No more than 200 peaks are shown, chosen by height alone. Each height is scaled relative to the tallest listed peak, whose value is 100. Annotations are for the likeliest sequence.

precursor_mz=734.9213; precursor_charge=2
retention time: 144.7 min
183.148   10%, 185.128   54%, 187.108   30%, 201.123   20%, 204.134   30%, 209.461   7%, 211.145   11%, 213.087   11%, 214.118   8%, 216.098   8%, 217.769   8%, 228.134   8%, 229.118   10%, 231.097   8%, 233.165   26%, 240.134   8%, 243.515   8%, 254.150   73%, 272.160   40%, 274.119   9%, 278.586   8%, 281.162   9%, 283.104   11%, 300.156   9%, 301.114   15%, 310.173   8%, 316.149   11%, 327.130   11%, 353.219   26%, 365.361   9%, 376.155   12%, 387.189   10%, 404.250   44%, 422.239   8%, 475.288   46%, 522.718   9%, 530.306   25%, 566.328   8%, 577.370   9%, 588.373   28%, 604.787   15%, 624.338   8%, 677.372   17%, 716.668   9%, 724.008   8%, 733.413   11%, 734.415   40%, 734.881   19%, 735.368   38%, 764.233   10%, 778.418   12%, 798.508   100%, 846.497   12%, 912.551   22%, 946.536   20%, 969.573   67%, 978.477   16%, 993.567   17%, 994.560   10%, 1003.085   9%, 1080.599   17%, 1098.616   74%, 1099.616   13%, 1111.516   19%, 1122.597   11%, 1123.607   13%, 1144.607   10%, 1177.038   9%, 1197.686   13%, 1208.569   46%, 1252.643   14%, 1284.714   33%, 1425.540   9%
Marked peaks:
y_8+: 798.51
y_11+: 1098.62
b_3-H2O+: 254.15
y_10+: 969.57
b_2+: 185.13
y_5+: 475.29
y_4+: 404.25
b_3+: 272.16
y_13+: 1284.71
y_2-NH3+: 187.11
y_2+: 204.13
y_6+: 588.37
b_4-H2O+: 353.22
y_9+: 912.55
internal LS: 201.12
y_11-H2O+: 1080.60
internal EGN: 301.11
y_12+: 1197.69
y_11+ 13C: 1099.62
internal PL: 211.15
internal EGN-H2O: 283.10
internal SVE: 316.15
internal VE: 229.12
internal PL-CO: 183.15
First choice: ALSVEGNPLLASLGK
How sure: almost certain, 99%
PTMs: none | Precursor mass error: -1.1 ppm | Bond coverage: 10 of 14 | From protein: RecBCD enzyme subunit RecC (recC, Q8KDI2) | Precursor neutral mass: 1467.828 Da | Residues whose order the peaks leave open: A1-L2, P8-L9, S12-L13, G14-K15

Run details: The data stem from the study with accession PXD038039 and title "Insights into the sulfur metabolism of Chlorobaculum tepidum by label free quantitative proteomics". The sample under study is from Chlorobaculum tepidum TLS. Recorded for this sample: material: whole cell lysate; time: 40 hours post incubation. The peptides come from proteins digested with trypsin. The data were collected using HCD fragmentation.